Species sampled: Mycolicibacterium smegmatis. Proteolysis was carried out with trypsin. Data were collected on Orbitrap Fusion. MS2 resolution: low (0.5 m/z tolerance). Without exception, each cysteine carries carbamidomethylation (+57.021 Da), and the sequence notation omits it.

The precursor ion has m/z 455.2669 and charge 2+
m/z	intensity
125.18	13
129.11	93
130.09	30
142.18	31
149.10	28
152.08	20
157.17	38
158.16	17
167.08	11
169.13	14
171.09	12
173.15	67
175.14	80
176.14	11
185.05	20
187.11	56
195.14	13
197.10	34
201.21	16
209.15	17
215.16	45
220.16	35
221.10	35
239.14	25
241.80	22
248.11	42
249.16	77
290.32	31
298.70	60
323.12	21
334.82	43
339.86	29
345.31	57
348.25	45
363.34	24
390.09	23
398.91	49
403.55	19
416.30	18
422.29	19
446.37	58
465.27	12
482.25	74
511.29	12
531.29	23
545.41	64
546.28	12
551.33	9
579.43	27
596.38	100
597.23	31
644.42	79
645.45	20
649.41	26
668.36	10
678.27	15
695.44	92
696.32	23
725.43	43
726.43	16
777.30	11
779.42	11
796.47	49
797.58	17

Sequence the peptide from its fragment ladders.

The precursor is at m/z 455.2669, its charge is 2+, and its neutral mass is 908.519 Da.

Start at 19.018 (water plus a proton) and follow the y series from the C-terminus:
y1 175.14: +156.12 = R
y3 345.31: +170.17 = a gap that may be A + V, or G + L/I (this step gives no order)
y4 482.25: +136.94 = H
y5 596.38: +114.13 = N
y6 695.44: +99.06 = V
y7 796.47: +101.03 = T
From: last y ion; to: whole peptide (MH+); difference: 113.06 = L/I

What the steps support is LTVNH[gap 170.17]R; they leave the rest open. I and L are not distinguished.

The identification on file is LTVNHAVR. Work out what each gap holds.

Gap 170.17 -> AV (170.106)
Its calculated mass is 908.519 Da, and the precursor gives 908.519.

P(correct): 99%
Labelled peaks:
157.17  y1-H2O+
175.14  y1+
187.11  a2+
197.10  b2-H2O+
215.16  b2+
241.80  y4++
298.70  y5++
345.31  y3+
348.25  y6++
398.91  y7++
446.37  precursor-H2O++
465.27  y4-NH3+
482.25  y4+
596.38  y5+
597.23  y5+ 13C
695.44  y6+
696.32  y6+ 13C
779.42  y7-NH3+
796.47  y7+
797.58  y7+ 13C